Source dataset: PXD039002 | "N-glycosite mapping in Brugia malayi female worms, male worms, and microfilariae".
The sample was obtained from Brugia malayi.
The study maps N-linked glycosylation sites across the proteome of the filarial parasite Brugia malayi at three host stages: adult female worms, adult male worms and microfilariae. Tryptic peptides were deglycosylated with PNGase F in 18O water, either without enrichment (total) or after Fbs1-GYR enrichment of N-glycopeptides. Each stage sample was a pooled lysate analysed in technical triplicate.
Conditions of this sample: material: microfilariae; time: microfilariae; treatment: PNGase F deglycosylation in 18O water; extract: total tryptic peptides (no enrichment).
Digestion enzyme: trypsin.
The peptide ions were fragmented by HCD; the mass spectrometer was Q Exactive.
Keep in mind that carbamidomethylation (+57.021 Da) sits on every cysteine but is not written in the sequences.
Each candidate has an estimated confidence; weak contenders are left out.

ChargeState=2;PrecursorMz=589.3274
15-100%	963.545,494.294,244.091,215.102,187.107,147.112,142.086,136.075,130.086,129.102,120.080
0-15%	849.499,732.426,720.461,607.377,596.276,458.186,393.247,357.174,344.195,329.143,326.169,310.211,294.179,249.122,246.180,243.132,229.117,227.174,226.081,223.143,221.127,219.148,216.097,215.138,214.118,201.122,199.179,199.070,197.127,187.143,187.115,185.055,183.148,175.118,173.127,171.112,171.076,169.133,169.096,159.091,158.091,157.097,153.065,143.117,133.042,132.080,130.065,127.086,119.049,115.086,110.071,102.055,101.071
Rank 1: DVNELLTFVK
Confidence: 0.99
Elemental formula: C54H88N12O17 | Monoisotopic mass: 1176.6390 Da | Matched intensity: 65% | Observed mass: 1176.640 Da | Order not shown by the fragments: D1-V2
Fragment ions: Imm-E 102.06; Imm-F 120.08; y1-H2O 129.10; y1-NH3 130.09; y1 147.11; a2 187.11; int(LT-CO) 187.14; int(LT-H2O) 197.13; int(LL-CO) 199.18; int(VN) 214.12; b2 215.10; int(LT) 215.14; int(NE-CO) 216.10; int(TF-CO) 221.13; int(NE-H2O) 226.08; int(LL) 227.17; int(EL) 243.13; int(NE) 244.09; y2 246.18; int(TF) 249.12; b3 329.14; int(NEL) 357.17; y3 393.25; b4 458.19; y4 494.29; y5 607.38; y6 720.46; y7 849.50; y8 963.55